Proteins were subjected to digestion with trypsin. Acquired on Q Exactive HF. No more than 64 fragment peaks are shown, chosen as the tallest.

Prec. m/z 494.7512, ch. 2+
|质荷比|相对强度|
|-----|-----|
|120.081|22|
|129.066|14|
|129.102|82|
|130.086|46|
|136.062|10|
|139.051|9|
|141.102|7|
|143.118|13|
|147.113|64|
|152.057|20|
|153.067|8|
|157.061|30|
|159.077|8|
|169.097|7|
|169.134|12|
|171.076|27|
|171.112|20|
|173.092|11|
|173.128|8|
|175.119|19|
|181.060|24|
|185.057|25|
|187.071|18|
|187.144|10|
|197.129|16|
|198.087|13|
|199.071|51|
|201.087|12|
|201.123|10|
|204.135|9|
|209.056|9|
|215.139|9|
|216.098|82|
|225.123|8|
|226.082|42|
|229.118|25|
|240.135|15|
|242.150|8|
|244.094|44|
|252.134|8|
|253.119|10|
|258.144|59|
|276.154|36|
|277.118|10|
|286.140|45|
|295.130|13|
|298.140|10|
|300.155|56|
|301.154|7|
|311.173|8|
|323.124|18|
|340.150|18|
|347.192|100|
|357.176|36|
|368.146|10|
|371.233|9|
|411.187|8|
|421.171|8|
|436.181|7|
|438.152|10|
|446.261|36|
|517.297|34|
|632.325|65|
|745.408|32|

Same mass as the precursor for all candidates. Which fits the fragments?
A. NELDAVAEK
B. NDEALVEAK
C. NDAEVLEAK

Answer: A

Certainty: firm, 99%
Annotation:
mz,ion
129.102,y1-18
130.086,y1-17
143.118,int. AV-28
147.113,y1
159.077,int. DA-28
171.112,int. AV
173.092,int. AE-28
187.071,int. DA
201.087,int. AE
201.123,int. LD-28
216.098,a2
226.082,b2-18
229.118,int. LD
242.150,int. AVA
244.094,b2
258.144,y2-18
276.154,y2
286.140,int. DAV
300.155,int. LDA
340.150,b3-17
347.192,y3
357.176,b3
446.261,y4
517.297,y5
632.325,y6
745.408,y7